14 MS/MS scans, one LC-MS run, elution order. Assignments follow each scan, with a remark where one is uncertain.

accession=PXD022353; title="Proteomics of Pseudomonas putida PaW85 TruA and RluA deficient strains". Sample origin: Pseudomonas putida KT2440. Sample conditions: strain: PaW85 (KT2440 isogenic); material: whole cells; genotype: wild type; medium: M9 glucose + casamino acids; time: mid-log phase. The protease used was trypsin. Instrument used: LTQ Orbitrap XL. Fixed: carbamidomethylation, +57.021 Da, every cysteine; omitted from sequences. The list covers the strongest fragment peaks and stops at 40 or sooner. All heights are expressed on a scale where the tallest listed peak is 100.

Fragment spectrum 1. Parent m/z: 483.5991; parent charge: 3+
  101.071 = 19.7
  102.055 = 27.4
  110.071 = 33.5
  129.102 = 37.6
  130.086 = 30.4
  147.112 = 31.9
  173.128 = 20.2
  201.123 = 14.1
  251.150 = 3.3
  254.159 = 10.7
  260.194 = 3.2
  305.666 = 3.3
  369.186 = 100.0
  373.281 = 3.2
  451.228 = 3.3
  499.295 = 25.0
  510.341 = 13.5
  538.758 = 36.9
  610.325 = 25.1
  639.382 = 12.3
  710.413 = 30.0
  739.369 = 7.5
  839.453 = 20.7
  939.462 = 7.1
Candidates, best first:
1. RPDIQEAEHLLK, probability 99%
Peak identities:
147.112 y1
260.194 y2
373.281 y3
510.341 y4
639.382 y5
710.413 y6
839.453 y7
254.159 b2
369.186 b3
610.325 b5
305.666 b5^2
739.369 b6
939.462 b8
538.758 b9^2
129.102 y1-H2O
130.086 y1-NH3
251.150 internal HL
451.228 internal AEHL
101.071 immonium Q
102.055 immonium E
110.071 immonium H

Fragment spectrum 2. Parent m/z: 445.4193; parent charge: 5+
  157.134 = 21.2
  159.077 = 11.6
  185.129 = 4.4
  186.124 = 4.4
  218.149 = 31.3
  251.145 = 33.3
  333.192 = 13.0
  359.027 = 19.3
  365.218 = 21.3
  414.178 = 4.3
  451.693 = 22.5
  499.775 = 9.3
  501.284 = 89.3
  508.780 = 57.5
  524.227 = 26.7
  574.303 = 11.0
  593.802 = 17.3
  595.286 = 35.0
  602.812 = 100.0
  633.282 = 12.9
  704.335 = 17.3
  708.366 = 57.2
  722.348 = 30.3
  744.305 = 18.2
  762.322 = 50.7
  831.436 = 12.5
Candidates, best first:
1. GTEFHAGYGVGMGKDHTLFAK, probability 90%
Peak identities:
218.149 y2
365.218 y3
831.436 y7
508.780 y9^2
574.303 y10^2
602.812 y11^2
159.077 b2
499.775 y9-H2O^2
593.802 y11-H2O^2
451.693 b9-H2O^2
186.124 internal GK
414.178 internal EFH

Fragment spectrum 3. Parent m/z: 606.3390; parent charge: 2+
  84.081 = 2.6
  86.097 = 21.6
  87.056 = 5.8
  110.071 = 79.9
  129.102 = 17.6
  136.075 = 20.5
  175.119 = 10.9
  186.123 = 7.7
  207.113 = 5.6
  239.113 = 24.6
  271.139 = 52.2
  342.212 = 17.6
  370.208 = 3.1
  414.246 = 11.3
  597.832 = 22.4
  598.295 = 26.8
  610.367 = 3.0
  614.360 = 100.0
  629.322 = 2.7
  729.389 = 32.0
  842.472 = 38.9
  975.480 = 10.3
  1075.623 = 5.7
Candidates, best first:
1. VGNVLDPALASR, probability 90%
Peak identities:
175.119 y1
614.360 y6
729.389 y7
842.472 y8
271.139 b3
370.208 b4
129.102 a2
342.212 a4
597.832 precursor-NH3^2
86.097 immonium L/I
87.056 immonium N

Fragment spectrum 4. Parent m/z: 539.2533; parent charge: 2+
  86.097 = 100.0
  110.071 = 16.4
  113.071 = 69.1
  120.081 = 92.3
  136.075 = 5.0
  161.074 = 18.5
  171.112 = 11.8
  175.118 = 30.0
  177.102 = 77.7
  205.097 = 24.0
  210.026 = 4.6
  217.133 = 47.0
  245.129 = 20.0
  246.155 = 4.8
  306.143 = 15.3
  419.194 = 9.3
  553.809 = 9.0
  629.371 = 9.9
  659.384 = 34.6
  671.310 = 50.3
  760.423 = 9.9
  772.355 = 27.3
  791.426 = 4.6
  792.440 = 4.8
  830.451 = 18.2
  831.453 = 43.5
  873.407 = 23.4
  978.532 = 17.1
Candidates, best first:
1. GFTTGEFYR, probability 99%
Peak identities:
175.118 y1
671.310 y5
772.355 y6
873.407 y7
205.097 b2
306.143 b3
177.102 a2
120.081 immonium F
136.075 immonium Y

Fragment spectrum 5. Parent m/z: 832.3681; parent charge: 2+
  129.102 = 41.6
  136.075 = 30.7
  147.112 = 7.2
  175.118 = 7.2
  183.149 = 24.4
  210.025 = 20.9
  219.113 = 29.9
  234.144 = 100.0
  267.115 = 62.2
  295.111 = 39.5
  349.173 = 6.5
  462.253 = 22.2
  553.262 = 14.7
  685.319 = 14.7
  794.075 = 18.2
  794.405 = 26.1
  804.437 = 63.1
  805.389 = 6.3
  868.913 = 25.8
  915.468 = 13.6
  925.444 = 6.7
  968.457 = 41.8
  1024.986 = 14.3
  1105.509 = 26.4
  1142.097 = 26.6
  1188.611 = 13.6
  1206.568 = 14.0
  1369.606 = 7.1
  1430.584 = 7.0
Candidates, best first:
1. YMYTHYDLDLDSK, probability 99%
Peak identities:
147.112 y1
234.144 y2
349.173 y3
462.253 y4
805.389 y7
968.457 y8
1105.509 y9
553.262 y9^2
1206.568 y10
1369.606 y11
685.319 y11^2
295.111 b2
1430.584 b11
129.102 y1-H2O
267.115 a2
136.075 immonium Y

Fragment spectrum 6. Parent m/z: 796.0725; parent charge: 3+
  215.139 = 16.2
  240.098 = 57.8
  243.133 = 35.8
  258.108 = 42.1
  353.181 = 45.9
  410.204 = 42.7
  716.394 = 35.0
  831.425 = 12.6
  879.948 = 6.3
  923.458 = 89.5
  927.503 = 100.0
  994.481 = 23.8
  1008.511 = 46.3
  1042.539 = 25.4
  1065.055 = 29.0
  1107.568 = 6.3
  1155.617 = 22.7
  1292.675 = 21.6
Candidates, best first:
1. EQLGISTTTYHLDPEYLHIR, probability 90%
Peak identities:
927.503 y7
1042.539 y8
1155.617 y9
1292.675 y10
879.948 y14^2
923.458 y15^2
1008.511 y17^2
1065.055 y18^2
258.108 b2
240.098 b2-H2O
353.181 b3-H2O
410.204 b4-H2O

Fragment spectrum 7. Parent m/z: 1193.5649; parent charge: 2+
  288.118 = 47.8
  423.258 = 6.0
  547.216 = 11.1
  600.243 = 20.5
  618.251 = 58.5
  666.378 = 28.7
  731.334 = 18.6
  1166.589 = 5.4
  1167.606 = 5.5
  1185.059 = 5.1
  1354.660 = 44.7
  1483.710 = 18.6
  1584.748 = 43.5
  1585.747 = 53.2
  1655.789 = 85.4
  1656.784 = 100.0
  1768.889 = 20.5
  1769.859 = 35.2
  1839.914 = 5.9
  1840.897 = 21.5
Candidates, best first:
1. TADMQAIATEGMSQGLDKDYLK, probability 80%
2. TADMQAIATEGMSQGLDKDYIK, probability 10%
Peak identities for the leading candidate:
423.258 y3
666.378 y5
1166.589 y10
1354.660 y12
1483.710 y13
1584.748 y14
1655.789 y15
1768.889 y16
1839.914 y17
288.118 b3
547.216 b5
618.251 b6
731.334 b7
600.243 b6-H2O
1185.059 precursor-NH3^2
1585.747 y14 iso1
1656.784 y15 iso1

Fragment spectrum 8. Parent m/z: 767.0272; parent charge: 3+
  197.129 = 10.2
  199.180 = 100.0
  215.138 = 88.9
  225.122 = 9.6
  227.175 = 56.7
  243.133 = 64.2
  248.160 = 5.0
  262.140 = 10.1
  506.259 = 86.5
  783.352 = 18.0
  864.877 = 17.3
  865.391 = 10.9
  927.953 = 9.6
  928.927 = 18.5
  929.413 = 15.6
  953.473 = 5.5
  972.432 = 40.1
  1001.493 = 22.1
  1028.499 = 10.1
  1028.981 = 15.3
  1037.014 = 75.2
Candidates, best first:
1. ELLSGAYTMDQHFQTAPFDK, probability 90%
Peak identities:
262.140 y2
506.259 y4
953.473 y8
783.352 y13^2
864.877 y14^2
928.927 y16^2
972.432 y17^2
1028.981 y18^2
243.133 b2
225.122 b2-H2O
215.138 a2
199.180 internal LL-CO
227.175 internal LL

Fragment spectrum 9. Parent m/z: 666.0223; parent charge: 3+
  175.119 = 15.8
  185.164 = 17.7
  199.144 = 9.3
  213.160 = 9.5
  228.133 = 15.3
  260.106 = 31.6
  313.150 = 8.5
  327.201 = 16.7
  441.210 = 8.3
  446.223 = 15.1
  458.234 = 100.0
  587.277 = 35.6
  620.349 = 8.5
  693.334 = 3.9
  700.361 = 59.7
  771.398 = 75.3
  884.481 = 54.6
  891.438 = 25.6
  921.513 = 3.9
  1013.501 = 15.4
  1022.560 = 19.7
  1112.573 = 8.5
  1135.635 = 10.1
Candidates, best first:
1. MQVTLQPSGAVLALEPGER, probability 60%
2. MQVTLQPSGAVLAIEPGER, probability 30%
Peak identities for the leading candidate:
175.119 y1
458.234 y4
587.277 y5
700.361 y6
771.398 y7
884.481 y8
260.106 b2
1013.501 b10
1112.573 b11
441.210 y4-NH3
185.164 internal VL-CO
213.160 internal VL
228.133 internal QV
313.150 internal QPS

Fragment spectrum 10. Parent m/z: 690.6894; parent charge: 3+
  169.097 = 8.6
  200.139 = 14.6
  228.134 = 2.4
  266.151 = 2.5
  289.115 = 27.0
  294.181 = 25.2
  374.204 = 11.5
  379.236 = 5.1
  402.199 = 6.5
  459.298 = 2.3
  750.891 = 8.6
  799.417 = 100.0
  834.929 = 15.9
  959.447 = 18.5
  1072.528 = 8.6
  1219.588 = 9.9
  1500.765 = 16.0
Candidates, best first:
1. SSNIAPPALFIGDSKYDFK, probability 90%
Peak identities:
294.181 y2
959.447 y8
1072.528 y9
1219.588 y10
1500.765 y13
750.891 y13^2
799.417 y14^2
834.929 y15^2
289.115 b3
402.199 b4
374.204 a4
169.097 internal AP
200.139 internal NI-CO
228.134 internal NI
266.151 internal APP
379.236 internal IAPP

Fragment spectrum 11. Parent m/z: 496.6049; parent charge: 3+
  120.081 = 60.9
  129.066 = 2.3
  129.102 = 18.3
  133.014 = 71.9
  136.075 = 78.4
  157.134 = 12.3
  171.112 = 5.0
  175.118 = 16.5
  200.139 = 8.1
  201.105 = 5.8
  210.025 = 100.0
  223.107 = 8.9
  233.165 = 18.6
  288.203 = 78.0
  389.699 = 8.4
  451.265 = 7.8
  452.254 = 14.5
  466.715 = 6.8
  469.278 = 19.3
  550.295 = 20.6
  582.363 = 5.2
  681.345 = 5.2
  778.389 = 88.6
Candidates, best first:
1. QLGLGLQPMFDIR, probability 99%
Peak identities:
175.118 y1
288.203 y2
550.295 y4
681.345 y5
778.389 y6
389.699 y6^2
469.278 b5
582.363 b6
451.265 b5-H2O
452.254 b5-NH3
171.112 internal LG
120.081 immonium F

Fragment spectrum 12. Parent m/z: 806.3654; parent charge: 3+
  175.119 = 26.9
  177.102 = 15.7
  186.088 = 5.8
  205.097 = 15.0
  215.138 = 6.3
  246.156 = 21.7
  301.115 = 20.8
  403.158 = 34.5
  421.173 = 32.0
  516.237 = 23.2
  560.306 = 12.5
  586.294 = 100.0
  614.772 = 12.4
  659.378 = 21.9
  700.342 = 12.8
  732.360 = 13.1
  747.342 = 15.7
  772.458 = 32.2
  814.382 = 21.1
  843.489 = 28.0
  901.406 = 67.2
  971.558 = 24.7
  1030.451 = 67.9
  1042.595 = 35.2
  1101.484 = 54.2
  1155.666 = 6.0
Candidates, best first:
1. GFDTIFTFGSGWAESNNPNEAR, probability 90%
Peak identities:
175.119 y1
246.156 y2
586.294 y5
700.342 y6
814.382 y7
901.406 y8
1030.451 y9
1101.484 y10
205.097 b2
421.173 b4
403.158 b4-H2O
516.237 b5-H2O
177.102 a2
215.138 internal TI

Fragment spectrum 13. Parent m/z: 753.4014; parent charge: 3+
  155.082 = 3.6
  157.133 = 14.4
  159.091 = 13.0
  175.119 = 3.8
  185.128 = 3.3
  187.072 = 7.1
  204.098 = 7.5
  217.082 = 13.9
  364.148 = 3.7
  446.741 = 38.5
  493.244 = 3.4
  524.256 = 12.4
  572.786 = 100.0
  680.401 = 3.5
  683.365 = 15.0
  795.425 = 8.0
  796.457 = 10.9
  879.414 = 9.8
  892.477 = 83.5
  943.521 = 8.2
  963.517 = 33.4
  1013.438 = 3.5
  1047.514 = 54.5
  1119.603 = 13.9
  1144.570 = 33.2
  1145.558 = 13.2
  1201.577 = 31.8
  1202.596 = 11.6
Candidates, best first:
1. AIEQAGLIFLGPPASAIDAMGSK with an M+1 precursor, probability 90%
Peak identities:
493.244 y5
879.414 y9
1047.514 y11
524.256 y11^2
1144.570 y12
572.786 y12^2
1201.577 y13
185.128 b2
683.365 b7
796.457 b8
943.521 b9
963.517 y20-H2O^2
157.133 a2
155.082 internal GP
187.072 internal DA

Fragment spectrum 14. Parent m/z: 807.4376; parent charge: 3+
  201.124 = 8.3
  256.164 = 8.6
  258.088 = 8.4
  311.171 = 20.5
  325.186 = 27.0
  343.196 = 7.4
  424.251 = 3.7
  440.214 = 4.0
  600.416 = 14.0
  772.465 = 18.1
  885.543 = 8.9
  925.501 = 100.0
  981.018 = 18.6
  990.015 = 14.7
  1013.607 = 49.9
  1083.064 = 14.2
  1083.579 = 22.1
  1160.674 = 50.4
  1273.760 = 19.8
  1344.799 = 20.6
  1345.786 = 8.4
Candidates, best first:
1. AAISVEPCTFALFGALGDLALRK, probability 99%
Peak identities:
600.416 y5
772.465 y7
885.543 y8
1013.607 y10
1160.674 y11
1273.760 y12
1344.799 y13
925.501 y17^2
990.015 y18^2
1083.064 y20^2
256.164 b3
343.196 b4
981.018 y18-H2O^2
325.186 b4-H2O
424.251 b5-H2O
201.124 internal IS
258.088 internal PC